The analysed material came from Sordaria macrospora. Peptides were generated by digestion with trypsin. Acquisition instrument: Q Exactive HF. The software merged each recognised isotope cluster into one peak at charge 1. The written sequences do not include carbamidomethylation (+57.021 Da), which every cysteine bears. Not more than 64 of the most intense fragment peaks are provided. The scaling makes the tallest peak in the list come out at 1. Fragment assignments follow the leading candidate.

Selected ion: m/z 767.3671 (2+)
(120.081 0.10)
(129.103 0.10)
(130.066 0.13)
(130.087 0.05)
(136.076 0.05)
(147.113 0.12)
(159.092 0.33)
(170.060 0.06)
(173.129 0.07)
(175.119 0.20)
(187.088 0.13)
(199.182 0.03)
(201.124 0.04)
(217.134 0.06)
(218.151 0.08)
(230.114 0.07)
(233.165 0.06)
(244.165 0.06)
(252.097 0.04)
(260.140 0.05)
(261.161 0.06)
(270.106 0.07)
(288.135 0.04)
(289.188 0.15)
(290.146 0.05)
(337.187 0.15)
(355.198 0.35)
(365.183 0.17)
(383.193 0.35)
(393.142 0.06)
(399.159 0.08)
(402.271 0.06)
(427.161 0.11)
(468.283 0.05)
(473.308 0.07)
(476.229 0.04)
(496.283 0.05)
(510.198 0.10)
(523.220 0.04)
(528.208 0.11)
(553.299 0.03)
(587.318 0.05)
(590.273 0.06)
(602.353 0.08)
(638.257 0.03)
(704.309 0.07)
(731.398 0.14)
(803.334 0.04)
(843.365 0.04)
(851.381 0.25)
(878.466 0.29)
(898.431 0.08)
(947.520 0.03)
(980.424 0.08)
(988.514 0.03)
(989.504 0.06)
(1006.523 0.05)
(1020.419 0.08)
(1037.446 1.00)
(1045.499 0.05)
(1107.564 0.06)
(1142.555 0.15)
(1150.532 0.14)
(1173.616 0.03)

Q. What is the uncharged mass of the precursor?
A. 1532.720 Da; that is (m/z − 1.00728) times 2.

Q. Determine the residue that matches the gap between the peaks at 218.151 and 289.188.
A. Here the gap is 71.037, a match for alanine (A) with its residue mass of 71.037.

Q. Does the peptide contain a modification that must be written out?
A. Yes. Present: cyclisation to pyroglutamate on the N-terminus.

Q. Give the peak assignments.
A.
- 147.113: y1
- 218.151: y2
- 289.188: y3
- 402.271: y4
- 473.308: y5
- 602.353: y6
- 731.398: y7
- 878.466: y8
- 1006.523: y9
- 1107.564: y10
- 427.161: b3
- 528.208: b4
- 803.334: b6
- 129.103: y1-H2O
- 130.087: y1-NH3
- 201.124: y2-NH3
- 988.514: y9-H2O
- 989.504: y9-NH3
- 510.198: b4-H2O
- 638.257: b5-H2O
- 120.081: imm F
- 159.092: imm W

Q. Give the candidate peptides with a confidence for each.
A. [Gln->pyro-Glu]-QEWTQFEEALAAK
Chance of being right: 99%
Lower-ranked matches: -

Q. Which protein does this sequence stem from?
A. SLY1 protein (SMACR_07829, A0A8S8ZNL5), residues 468 to 480.